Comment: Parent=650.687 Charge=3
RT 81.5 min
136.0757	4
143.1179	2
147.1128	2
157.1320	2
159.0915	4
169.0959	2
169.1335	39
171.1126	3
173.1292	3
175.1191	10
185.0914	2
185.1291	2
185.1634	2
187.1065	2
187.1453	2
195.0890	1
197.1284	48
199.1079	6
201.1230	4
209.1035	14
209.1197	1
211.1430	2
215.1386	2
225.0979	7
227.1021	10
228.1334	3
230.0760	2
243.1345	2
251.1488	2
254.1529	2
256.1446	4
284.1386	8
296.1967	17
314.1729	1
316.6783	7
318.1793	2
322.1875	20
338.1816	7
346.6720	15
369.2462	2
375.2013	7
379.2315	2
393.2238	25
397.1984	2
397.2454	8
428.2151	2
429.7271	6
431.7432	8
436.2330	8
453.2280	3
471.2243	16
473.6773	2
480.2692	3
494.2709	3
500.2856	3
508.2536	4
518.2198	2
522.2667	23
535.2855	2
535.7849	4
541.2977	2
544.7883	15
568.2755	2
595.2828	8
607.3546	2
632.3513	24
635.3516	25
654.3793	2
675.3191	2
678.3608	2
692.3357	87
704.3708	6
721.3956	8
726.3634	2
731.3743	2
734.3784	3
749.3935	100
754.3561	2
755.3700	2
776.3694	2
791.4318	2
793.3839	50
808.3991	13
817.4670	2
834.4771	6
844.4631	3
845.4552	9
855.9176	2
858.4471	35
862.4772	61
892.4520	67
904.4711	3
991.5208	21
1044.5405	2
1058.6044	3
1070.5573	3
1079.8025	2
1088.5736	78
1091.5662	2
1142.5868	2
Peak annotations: 175.12 = y1 +R, 508.25 = y4 +DAF, 595.28 = y5 +S, 692.34 = y6 +P, 346.67 = y6++, 793.38 = y7 +T, 397.20 = y7++, 892.45 = y8 +V, 991.52 = y9 +V, 1088.57 = y10 +P, 544.79 = y10++, 209.10 = b2 +AH, 322.19 = b3 +L, 393.22 = b4 +A, 522.27 = b5 +E, 635.35 = b6 +L, 318.18 = b6++, 749.39 = b7 +N, 375.20 = b7++, 862.48 = b8 +I, 431.74 = b8++, 480.27 = b9++ +P, 1058.60 = b10 +V, 1070.56 = y10-H2O, 535.78 = y10-H2O++, 844.46 = b8-H2O, 845.46 = b8-NH3, 494.27 = a5, 607.35 = a6, 721.40 = a7, 157.13 = internal LA-CO, 169.13 = internal PV-CO, 171.11 = internal TP-CO, 173.13 = internal VT-CO, 185.09 = internal PS, 185.13 = internal LA, 197.13 = internal PV, 199.11 = internal TP, 201.12 = internal VT, 211.14 = internal IP, 215.14 = internal EL-CO, 228.13 = internal LN, 243.13 = internal EL, 251.15 = internal HL, 296.20 = internal PVV, 314.17 = internal LAE, 397.25 = internal PVVT, 428.22 = internal AELN
Proposed sequence: AHLAELNIPVVTPSDAFR (prob. 99%)
PTMs: none | Molecular formula: C88H140N24O26

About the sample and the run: Sample species: Paracoccus denitrificans SD1. The sample: material: cells. The peptides result from digestion with trypsin. Note that the data were acquired on Orbitrap Exploris 480 with HCD fragmentation.